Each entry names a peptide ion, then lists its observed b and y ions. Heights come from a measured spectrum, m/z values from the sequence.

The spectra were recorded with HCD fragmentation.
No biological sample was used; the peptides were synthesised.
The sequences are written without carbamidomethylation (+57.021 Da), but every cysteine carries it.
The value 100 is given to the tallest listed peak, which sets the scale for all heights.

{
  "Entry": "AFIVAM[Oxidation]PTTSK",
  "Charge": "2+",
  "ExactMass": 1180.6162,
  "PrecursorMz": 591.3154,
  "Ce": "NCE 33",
  "productMz": [147.113, 219.113, 234.145, 332.197, 335.193, 340.668, 376.186, 425.721, 431.265, 436.240, 482.263, 502.302, 533.293, 680.328, 751.365, 850.434, 963.518],
  "y": [2.0, 100.0, 5.0, 42.0, 9.0, 3.0, 4.0, 4.0, 4.0, 3.0, 2.0, 2.0, 85.0, 25.0, 88.0, 77.0, 30.0],
  "assignment": ["y1", "b2", "y2", "b3", "y3", "y6(2+)", "y7(2+)", "y8(2+)", "b4", "y4", "y9(2+)", "b5", "y5", "y6", "y7", "y8", "y9"]
}

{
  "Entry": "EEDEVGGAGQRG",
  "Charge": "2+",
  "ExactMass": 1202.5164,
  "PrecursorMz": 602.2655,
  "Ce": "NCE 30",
  "productMz": [259.092, 374.119, 417.220, 488.258, 503.162, 545.279, 602.300, 701.369, 830.411, 945.438],
  "y": [5.0, 5.0, 7.0, 3.0, 5.0, 11.0, 100.0, 17.0, 5.0, 9.0],
  "assignment": ["b2", "b3", "y4", "y5", "b4", "y6", "y7", "y8", "y9", "y10"]
}

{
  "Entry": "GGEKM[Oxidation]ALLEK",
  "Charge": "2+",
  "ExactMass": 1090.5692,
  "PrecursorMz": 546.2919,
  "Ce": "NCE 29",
  "productMz": [115.050, 147.113, 244.093, 276.155, 295.634, 352.176, 372.188, 389.239, 424.749, 473.239, 489.270, 502.324, 517.781, 519.223, 573.361, 590.260, 703.344, 720.396, 816.428, 848.491, 945.471],
  "y": [9.0, 100.0, 9.0, 64.0, 3.0, 8.0, 12.0, 41.0, 44.0, 3.0, 13.0, 14.0, 22.0, 10.0, 39.0, 20.0, 54.0, 50.0, 52.0, 16.0, 34.0],
  "assignment": ["b2", "y1", "b3", "y2", "b6(2+)", "b7(2+)", "b4", "y3", "y7(2+)", "b9(2+)", "y8(2+)", "y4", "y9(2+)", "b5", "y5", "b6", "b7", "y6", "b8", "y7", "b9"]
}

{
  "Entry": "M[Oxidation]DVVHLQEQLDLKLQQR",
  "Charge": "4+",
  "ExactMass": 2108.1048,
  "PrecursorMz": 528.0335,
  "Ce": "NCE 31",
  "productMz": [175.119, 263.070, 272.664, 303.178, 336.711, 362.138, 393.253, 431.236, 450.767, 507.309, 544.320, 548.758, 550.309, 571.338, 583.332, 598.265, 616.355, 635.859, 654.697, 672.415, 699.889, 711.349, 756.431, 785.499, 824.960, 900.526, 1013.610, 1096.509],
  "y": [12.0, 12.0, 2.0, 8.0, 26.0, 6.0, 100.0, 34.0, 30.0, 20.0, 96.0, 4.0, 28.0, 12.0, 28.0, 4.0, 14.0, 24.0, 20.0, 34.0, 22.0, 4.0, 16.0, 14.0, 8.0, 14.0, 4.0, 2.0],
  "assignment": ["y1", "b2", "y4(2+)", "y2", "y5(2+)", "b3", "y6(2+)", "y3", "y7(2+)", "y8(2+)", "y4", "b9(2+)", "y13(3+)", "y9(2+)", "y14(3+)", "b5", "y15(3+)", "y10(2+)", "y16(3+)", "y5", "y11(2+)", "b6", "y12(2+)", "y6", "y13(2+)", "y7", "y8", "b9"]
}

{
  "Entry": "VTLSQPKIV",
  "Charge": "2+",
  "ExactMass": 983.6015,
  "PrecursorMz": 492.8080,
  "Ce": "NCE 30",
  "productMz": [118.086, 201.123, 231.170, 336.208, 359.265, 377.727, 392.750, 401.239, 434.269, 443.274, 456.318, 529.298, 584.377, 671.409, 754.446, 784.493, 867.530, 885.540],
  "y": [18.0, 87.0, 12.0, 5.0, 5.0, 4.0, 6.0, 8.0, 9.0, 5.0, 100.0, 8.0, 11.0, 66.0, 9.0, 94.0, 17.0, 56.0],
  "assignment": ["y1", "b2", "y2", "y6(2+)", "y3", "b7(2+)", "y7(2+)", "b4", "b8(2+)", "y8(2+)", "y4", "b5", "y5", "y6", "b7", "y7", "b8", "y8"]
}

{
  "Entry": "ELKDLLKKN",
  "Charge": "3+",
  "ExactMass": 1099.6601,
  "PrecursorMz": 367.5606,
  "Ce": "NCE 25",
  "productMz": [133.061, 195.129, 251.671, 261.156, 308.213, 365.727, 389.251, 420.763, 429.774, 484.811, 486.316, 502.335, 599.340, 730.446, 840.519],
  "y": [12.8, 2.3, 12.8, 17.4, 76.8, 17.4, 55.8, 3.5, 44.2, 100.0, 11.6, 23.3, 7.0, 7.0, 2.3],
  "assignment": ["y1", "y3(2+)", "y4(2+)", "y2", "y5(2+)", "y6(2+)", "y3", "b7(2+)", "y7(2+)", "b8(2+)", "y8(2+)", "y4", "b5", "y6", "b7"]
}

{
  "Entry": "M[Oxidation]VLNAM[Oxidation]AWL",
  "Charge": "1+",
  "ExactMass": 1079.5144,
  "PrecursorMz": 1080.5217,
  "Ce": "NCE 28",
  "productMz": [247.111, 360.195, 474.238, 545.275, 692.311, 763.348, 949.427],
  "y": [29.0, 32.0, 23.0, 100.0, 51.0, 61.0, 43.0],
  "assignment": ["b2", "b3", "b4", "b5", "b6", "b7", "b8"]
}